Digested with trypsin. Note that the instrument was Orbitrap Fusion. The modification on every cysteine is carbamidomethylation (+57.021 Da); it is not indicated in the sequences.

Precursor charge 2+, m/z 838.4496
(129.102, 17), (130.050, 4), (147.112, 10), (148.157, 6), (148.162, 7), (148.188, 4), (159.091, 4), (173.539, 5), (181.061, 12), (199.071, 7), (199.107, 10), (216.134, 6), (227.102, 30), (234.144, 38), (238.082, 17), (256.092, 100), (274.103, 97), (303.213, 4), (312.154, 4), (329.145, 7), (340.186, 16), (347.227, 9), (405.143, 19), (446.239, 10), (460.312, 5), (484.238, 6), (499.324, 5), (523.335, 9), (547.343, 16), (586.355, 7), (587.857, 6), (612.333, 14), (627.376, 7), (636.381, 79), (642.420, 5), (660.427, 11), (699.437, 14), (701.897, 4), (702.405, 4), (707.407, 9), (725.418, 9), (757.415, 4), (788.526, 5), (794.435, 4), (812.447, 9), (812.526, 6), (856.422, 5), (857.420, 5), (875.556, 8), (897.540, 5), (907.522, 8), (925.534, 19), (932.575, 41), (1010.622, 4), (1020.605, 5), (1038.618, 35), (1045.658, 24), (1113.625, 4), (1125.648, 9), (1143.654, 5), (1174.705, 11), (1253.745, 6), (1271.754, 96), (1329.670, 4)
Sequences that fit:
- [+42.0106]-SSGMPELGSKISLISK (high, 99%)
Mods: acetylation on the N-terminus; Chemical formula: C72H126N18O25S; Theoretical neutral mass: 1674.8862 Da; Mass error: -0.9 ppm; Intensity explained: 74%; Bond coverage: 14 of 15; Measured neutral mass: 1674.885 Da; Order not fixed by the main ion series: S2-G3
Annotation: y1 +K at 147.112 | y2 +S at 234.144 | y3 +I at 347.227 | y4 +L at 460.312 | y5 +S at 547.343 | y6 +I at 660.427 | y7 +K at 788.526 | y8 +S at 875.556 | y9 +G at 932.575 | y10 +L at 1045.658 | y10^2 at 523.335 | y11 +E at 1174.705 | y11^2 at 587.857 | y12 +P at 1271.754 | y12^2 at 636.381 | y13^2 +M at 701.897 | b1 +[+42.0106]-S at 130.050 | b3 +SG at 274.103 | b4 +M at 405.143 | b13 at 1329.670 | y1-H2O at 129.102 | y2-H2O at 216.134 | y6-H2O at 642.420 | y12-H2O at 1253.745 | y12-H2O^2 at 627.376 | b2-H2O at 199.071 | b3-H2O at 256.092 | int PE-CO at 199.107 | int PE at 227.102 | int PEL at 340.186 | int PELGS at 484.238 | int PELGSK at 612.333 | y13^2 isotope at 702.405